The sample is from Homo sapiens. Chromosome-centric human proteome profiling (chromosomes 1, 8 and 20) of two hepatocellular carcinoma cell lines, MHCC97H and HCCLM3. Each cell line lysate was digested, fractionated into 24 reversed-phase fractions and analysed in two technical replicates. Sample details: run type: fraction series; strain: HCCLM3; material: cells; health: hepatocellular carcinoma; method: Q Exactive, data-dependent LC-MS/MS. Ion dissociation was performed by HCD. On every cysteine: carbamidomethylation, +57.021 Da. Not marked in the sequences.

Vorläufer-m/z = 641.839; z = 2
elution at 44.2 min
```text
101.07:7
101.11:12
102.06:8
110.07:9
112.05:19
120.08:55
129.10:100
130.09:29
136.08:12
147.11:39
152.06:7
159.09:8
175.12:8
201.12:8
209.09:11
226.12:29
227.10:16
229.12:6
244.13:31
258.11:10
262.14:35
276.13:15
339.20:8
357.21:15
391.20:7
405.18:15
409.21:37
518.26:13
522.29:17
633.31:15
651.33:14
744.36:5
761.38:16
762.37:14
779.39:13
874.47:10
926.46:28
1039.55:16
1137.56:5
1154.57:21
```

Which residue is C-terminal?
K (lysine).

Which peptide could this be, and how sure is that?
KDIFQEIFDK [almost certain, 99%]

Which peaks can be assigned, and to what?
{"101.07": "immonium Q", "101.11": "a1", "102.06": "immonium E", "120.08": "immonium F", "129.10": "y1-18", "130.09": "y1-17", "147.11": "y1", "201.12": "internal DI-28", "226.12": "b2-18", "227.10": "b2-17", "229.12": "internal DI", "244.13": "b2", "258.11": "internal QE", "262.14": "y2", "276.13": "internal FQ", "339.20": "b3-18", "357.21": "b3", "391.20": "y3-18", "405.18": "internal FQE", "409.21": "y3", "518.26": "internal IFQE", "522.29": "y4", "651.33": "y5", "744.36": "b6-17", "761.38": "b6", "762.37": "y6-17", "779.39": "y6", "874.47": "b7", "926.46": "y7", "1039.55": "y8", "1154.57": "y9"}

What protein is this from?
Isocitrate dehydrogenase [NADP], mitochondrial (IDH2, P48735), residues 263 to 272.

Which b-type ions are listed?
b2, b3, b6 and b7.

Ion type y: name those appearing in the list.
y1, y2, y3, y4, y5, y6, y7, y8 and y9.

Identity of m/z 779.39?
Assignment for m/z 779.39: y6, i.e. the last 6 residues (QEIFDK), charge 1+.